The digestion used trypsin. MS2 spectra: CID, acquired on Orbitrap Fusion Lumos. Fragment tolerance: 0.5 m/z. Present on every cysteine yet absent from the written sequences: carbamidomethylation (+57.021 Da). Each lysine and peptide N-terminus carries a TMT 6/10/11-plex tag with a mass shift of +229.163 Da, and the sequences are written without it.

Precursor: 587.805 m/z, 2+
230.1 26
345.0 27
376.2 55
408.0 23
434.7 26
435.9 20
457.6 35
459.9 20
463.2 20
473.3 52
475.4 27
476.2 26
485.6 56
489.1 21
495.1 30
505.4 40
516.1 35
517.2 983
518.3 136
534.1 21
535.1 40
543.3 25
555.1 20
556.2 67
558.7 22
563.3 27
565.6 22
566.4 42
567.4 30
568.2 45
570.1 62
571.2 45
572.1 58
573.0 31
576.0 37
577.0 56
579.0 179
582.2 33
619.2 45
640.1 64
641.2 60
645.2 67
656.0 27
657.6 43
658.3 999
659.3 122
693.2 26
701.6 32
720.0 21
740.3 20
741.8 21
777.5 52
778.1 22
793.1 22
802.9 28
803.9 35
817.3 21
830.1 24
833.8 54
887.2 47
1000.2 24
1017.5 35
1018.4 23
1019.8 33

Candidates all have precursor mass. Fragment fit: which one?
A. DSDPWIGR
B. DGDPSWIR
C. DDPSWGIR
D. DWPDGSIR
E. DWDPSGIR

Answer: B (DGDPSWIR).

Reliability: fairly confident
Matched peaks: 345.0 b1 | 489.1 a3 | 517.2 b3 | 518.3 b3 isotope | 543.3 y4-H2O | 579.0 p-H2O^2+ | 658.3 y5 | 659.3 y5 isotope | 887.2 b6